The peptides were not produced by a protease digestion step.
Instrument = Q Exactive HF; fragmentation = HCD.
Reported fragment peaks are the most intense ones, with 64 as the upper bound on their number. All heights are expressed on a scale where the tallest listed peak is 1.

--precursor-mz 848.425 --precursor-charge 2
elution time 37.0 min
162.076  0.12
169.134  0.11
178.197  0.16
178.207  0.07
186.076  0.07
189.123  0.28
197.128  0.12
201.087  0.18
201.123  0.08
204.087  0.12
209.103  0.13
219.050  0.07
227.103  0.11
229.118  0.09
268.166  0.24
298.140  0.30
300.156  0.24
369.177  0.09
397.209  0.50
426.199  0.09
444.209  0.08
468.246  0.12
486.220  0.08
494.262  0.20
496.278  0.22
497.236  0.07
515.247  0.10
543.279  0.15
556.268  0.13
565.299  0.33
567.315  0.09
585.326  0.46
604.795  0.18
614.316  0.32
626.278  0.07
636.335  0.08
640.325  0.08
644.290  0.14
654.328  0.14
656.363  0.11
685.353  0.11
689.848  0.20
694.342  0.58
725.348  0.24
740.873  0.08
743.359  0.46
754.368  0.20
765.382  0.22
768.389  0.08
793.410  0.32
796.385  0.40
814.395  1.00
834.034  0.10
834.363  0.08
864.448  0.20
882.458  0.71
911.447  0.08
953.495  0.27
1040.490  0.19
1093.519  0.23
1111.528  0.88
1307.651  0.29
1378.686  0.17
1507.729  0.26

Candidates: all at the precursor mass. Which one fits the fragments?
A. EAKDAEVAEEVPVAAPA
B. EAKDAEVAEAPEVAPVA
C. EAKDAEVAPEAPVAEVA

Answer: C
Matched b and y ions per candidate: 8 for A, 14 for B and 22 for C.

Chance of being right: 0.99
Fragment assignments:
b8 814.395
b11 1111.528
y9 882.458
int. EVAP 397.209
b7 743.359
y6 585.326
b8-H2O 796.385
int. PEAPVA 565.299
int. APE 298.140
b13 1307.651
y2 189.123
y10 953.495
b15 1507.729
b7-H2O 725.348
int. VAP 268.166
y3-H2O 300.156
b11-H2O 1093.519
int. PVAEV 496.278
int. PEAPV 494.262
b15++ 754.368
b14++ 689.848
y9-H2O 864.448
b10 1040.490
b2 201.087
b12++ 604.795
b14 1378.686
b6 644.290
b13++ 654.328
b11++ 556.268
int. PV 197.128
int. PE 227.103
y7 656.363
int. PV-CO 169.134
b5 515.247
b4-H2O 426.199
int. EV 229.118
y6-H2O 567.315
int. APEA 369.177
b9 911.447
int. EV-CO 201.123
b4 444.209
b6-H2O 626.278
b5-H2O 497.236